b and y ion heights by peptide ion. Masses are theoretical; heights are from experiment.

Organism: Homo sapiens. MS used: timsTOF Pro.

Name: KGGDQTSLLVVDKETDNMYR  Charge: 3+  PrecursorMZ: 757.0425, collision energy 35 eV
469.223 258 y3
500.277 509 b10(2+)
528.743 716 y8(2+)
583.266 999 y4
587.278 722 b6
635.790 490 y10(2+)
674.310 748 b7
685.324 683 y11(2+)
735.894 632 b14(2+)
787.394 271 b8
799.340 574 y6
843.931 831 b16(2+)
892.448 342 y15(2+)
900.479 451 b9
928.383 799 y7
999.547 470 b10
1056.478 586 y8
1071.013 509 y19(2+)
1171.505 528 y9
1213.642 554 b12

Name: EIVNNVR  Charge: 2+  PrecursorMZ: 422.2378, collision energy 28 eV
274.187 248 y2
388.230 294 y3
502.273 650 y4
601.342 999 y5
714.426 297 y6

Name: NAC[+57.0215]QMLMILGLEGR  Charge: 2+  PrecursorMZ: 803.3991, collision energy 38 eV
232.140 999 y2
346.118 480 b3
474.177 983 b4
531.289 527 y5
605.217 743 b5
644.373 647 y6
718.301 496 b6
757.457 823 y7
849.342 471 b7
888.497 424 y8
1001.581 679 y9
1132.531 96 b10
1132.622 543 y10
1260.680 288 y11

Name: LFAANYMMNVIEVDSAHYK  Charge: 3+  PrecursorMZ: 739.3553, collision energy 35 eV
261.160 646 b2
310.176 510 y2
332.197 717 b3
447.235 472 y3
517.277 999 b5
518.272 445 y4
531.267 532 y9(2+)
605.304 543 y5
680.340 163 b6
703.343 852 y12(2+)
720.331 320 y6
768.863 592 y13(2+)
811.381 380 b7
819.400 602 y7
948.442 288 y8
978.453 586 y17(2+)
1056.464 510 b9
1061.526 266 y9
1155.533 364 b10

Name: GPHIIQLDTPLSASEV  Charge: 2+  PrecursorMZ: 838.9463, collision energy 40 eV
492.230 829 y5
518.309 719 b5
646.367 819 b6
702.367 609 y7
759.451 939 b7
803.415 649 y8
874.478 789 b8
975.526 919 b9
1072.579 879 b10
1185.663 759 b11
1272.695 999 b12